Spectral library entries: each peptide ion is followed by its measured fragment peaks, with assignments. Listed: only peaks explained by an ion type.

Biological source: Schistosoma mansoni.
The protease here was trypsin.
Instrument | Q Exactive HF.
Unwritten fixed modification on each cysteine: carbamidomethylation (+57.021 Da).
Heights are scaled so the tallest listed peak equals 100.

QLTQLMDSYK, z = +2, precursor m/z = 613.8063
86.0967;82 <L/I immonium>
101.0714;19 <a1>
104.0531;8 <M immonium>
129.1022;46 <y1-H2O>
130.0860;20 <y1-NH3>
136.0754;40 <Y immonium>
147.1125;35 <y1>
212.1028;19 <int(TQ-H2O)>
214.1543;49 <a2>
224.1389;11 <b2-H2O>
225.1229;19 <b2-NH3>
230.1134;21 <int(TQ)>
242.1497;15 <b2>
310.1755;20 <y2>
325.1866;17 <b3-H2O>
326.1700;9 <b3-NH3>
334.1066;6 <int(MDS)>
343.1967;12 <b3>
397.2077;40 <y3>
453.2452;11 <b4-H2O>
512.2332;36 <y4>
566.3299;10 <b5-H2O>
643.2755;68 <y5>
756.3602;75 <y6>
812.3998;19 <b7-H2O>
866.4094;10 <y7-H2O>
867.3875;44 <y7-NH3>
884.4116;13 <y7>
985.4636;100 <y8>
Confidence in the match: near certain